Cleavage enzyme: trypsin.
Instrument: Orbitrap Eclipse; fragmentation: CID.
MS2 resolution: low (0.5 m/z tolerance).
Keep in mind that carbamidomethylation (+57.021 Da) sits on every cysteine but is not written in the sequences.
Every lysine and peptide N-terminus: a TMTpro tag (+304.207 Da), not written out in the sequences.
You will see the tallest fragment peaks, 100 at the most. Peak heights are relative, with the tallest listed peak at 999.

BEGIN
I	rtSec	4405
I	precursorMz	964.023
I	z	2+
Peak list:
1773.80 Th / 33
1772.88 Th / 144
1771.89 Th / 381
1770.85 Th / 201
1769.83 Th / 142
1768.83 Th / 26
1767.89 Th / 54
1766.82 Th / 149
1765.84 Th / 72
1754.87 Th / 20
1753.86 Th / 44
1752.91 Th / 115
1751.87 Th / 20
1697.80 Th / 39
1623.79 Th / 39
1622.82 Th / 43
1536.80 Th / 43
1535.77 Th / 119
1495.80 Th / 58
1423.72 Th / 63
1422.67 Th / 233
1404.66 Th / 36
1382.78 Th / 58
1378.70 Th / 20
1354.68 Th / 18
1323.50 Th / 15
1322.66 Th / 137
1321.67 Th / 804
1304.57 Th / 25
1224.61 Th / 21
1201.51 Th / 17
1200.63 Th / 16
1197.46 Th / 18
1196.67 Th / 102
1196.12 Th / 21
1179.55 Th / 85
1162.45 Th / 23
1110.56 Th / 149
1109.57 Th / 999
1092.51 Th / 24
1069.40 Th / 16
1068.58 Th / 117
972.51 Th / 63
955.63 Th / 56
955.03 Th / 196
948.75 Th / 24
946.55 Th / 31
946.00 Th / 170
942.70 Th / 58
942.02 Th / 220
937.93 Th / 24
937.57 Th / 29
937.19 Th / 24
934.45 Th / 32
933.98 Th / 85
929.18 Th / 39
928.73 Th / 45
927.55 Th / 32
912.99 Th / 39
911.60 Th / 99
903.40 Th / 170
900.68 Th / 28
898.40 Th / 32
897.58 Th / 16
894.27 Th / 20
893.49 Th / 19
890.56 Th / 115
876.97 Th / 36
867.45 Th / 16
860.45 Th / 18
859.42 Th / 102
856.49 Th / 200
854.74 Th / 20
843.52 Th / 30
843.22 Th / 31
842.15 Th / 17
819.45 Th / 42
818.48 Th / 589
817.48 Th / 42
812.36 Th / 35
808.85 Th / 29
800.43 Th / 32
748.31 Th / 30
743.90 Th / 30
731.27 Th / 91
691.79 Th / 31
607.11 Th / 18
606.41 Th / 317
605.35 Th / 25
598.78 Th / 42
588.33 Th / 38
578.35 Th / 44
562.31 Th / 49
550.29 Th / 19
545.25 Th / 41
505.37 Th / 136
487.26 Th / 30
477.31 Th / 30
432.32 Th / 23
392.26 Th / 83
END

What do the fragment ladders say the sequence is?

The 2+ precursor ion, m/z 964.023, has neutral mass 1926.031 Da.

Take water plus a proton (19.018) as the start and read the y series from the C-terminus:
y? 432.32: +413.30 = a gap (residues unknown)
y? 545.25: +112.93 = L/I
y? 731.27: +186.02 = W
y? 859.42: +128.15 = Q
y? 972.51: +113.09 = L/I
y? 1109.57: +137.06 = H
y? 1224.61: +115.04 = D
y? 1321.67: +97.06 = P
y? 1422.67: +101.00 = T
y? 1535.77: +113.10 = L/I
MH+ exceeds the last y ion by 391.27, corresponding to S with the terminal +304.21

In the b series, reading runs from the N-terminus and begins at a proton (1.007):
b1 392.26: +391.25 = S with the terminal +304.21
b2 505.37: +113.11 = L/I
b3 606.41: +101.04 = T
b5 818.48: +212.07 = a gap, perhaps D + P, or L/I + V
b7 1068.58: +250.10 = a gap, perhaps H + L/I, or S + Y
b8 1196.67: +128.09 = Q
b9 1382.78: +186.11 = W
b10 1495.80: +113.02 = L/I
b12 1752.91: +257.11 = a gap, perhaps A + W, or C(+57.02) + P, or E + Q, or R + T
The whole peptide (MH+ - H2O) lies 156.12 above the last b ion, matching R

Reading, N- to C-terminus: SLTPDHLQWL[257.11]R (unresolved stretches are given as masses). Leu and Ile weigh the same, so both are written L.

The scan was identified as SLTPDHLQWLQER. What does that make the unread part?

The gap of 257.11 is QE, calculated 257.101.
Its calculated mass is 1926.028 Da, and the precursor gives 1926.031.

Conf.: confident
Fragment annotation: 432.32 (y3) | 545.25 (y4) | 731.27 (y5) | 859.42 (y6) | 972.51 (y7) | 1109.57 (y8) | 1224.61 (y9) | 1321.67 (y10) | 1422.67 (y11) | 1535.77 (y12) | 392.26 (b1) | 505.37 (b2) | 606.41 (b3) | 818.48 (b5) | 1068.58 (b7) | 1196.67 (b8) | 1382.78 (b9) | 1495.80 (b10) | 1752.91 (b12) | 1092.51 (y8-NH3) | 1304.57 (y10-NH3) | 1404.66 (y11-H2O) | 487.26 (b2-H2O) | 588.33 (b3-H2O) | 800.43 (b5-H2O) | 937.57 (b6-H2O) | 1179.55 (b8-NH3) | 477.31 (a2) | 578.35 (a3) | 927.55 (a6) | 955.03 (parent-H2O^2+) | 819.45 (b5 M+1) | 860.45 (y6 M+1) | 1069.40 (b7 M+1) | 1110.56 (y8 M+1) | 1322.66 (y10 M+1) | 1423.72 (y11 M+1) | 1536.80 (y12 M+1) | 1753.86 (b12 M+1)